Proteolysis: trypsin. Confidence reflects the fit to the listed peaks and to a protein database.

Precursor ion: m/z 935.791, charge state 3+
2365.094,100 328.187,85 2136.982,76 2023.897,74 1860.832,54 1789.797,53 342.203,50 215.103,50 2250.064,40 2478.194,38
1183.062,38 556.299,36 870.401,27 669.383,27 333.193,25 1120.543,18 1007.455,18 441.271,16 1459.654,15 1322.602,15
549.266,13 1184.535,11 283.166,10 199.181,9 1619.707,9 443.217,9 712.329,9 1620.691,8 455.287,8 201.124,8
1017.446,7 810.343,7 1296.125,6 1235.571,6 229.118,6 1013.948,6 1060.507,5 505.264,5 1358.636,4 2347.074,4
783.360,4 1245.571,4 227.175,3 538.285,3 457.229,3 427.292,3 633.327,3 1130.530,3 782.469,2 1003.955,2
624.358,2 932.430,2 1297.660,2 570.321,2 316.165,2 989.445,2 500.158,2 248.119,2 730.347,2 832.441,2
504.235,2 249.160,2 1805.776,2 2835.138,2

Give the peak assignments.
333.193 = y2 +WK, 549.266 = y4 +SE, 712.329 = y5 +Y, 783.360 = y6 +A, 870.401 = y7 +S, 1007.455 = y8 +H, 504.235 = y8²⁺, 1120.543 = y9 +I, 1235.571 = y10 +D, 1322.602 = y11 +S, 1459.654 = y12 +H, 1619.707 = y13 +C(+57.02), 810.343 = y13²⁺, 1789.797 = y15 +GI, 1860.832 = y16 +A, 2023.897 = y17 +Y, 2136.982 = y18 +L, 2250.064 = y19 +I, 2365.094 = y20 +D, 1183.062 = y20²⁺, 2478.194 = y21 +I, 1296.125 = y22²⁺ +L, 215.103 = b2 +DV, 328.187 = b3 +L, 441.271 = b4 +I, 556.299 = b5 +D, 669.383 = b6 +I, 782.469 = b7 +L, 316.165 = y2-NH3, 989.445 = y8-H2O, 2347.074 = y20-H2O, 538.285 = b5-H2O, 199.181 = internal LI-CO, 201.124 = internal ID-CO, 227.175 = internal LI, 229.118 = internal ID, 342.203 = internal LID, 455.287 = internal LIDI, 500.158 = internal C(+57.02)HSD, 505.264 = internal DILY

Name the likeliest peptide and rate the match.
DVLIDILYAGIC(+57.02)HSDIHSAYSEWK
Certainty: very strong, 99%

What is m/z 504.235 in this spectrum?
Assignment for m/z 504.235: y8²⁺, i.e. the last 8 residues (HSAYSEWK), charge 2+.

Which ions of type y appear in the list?
y2, y4, y5, y6, y7, y8, y9, y10, y11, y12, y13, y15, y16, y17, y18, y19, y20, y21 and y22.